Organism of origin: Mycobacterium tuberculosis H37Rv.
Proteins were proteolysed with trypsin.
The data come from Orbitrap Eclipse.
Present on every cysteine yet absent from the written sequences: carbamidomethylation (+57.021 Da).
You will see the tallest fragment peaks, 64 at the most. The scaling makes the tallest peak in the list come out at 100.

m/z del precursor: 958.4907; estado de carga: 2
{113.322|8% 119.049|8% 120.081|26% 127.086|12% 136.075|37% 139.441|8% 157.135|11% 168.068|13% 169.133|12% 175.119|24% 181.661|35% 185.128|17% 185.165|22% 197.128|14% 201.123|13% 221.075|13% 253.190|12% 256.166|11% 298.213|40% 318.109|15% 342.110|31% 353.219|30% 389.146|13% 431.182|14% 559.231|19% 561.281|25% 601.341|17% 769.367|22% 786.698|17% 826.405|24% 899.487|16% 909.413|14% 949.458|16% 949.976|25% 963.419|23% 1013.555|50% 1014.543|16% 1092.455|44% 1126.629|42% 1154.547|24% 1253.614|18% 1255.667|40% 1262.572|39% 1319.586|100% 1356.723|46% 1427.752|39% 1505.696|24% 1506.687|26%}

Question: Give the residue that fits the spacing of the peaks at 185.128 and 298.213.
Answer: Taking the difference yields 113.085, in agreement with leucine or isoleucine (L/I), residue mass 113.084.

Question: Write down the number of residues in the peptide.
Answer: Peptide length = 18 residues.

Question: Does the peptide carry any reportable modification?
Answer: No, none.

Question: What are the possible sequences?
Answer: LALISVGGIETADDAWER
Certainty: very strong

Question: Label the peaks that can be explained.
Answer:
- a2, 157.14
- y1, 175.12
- b2, 185.13
- b3, 298.21
- y4, 561.28
- parent-NH3++, 949.98
- y8, 963.42
- y9, 1092.46
- y11, 1262.57
- y12, 1319.59
- y14, 1505.70
- y14 isotope, 1506.69

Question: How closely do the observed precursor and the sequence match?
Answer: Against the calculated m/z of 958.4916, the error is -1.0 ppm.

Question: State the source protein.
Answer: Dihydroorotate dehydrogenase (quinone) (pyrD, P9WHL1), residues 286 to 303.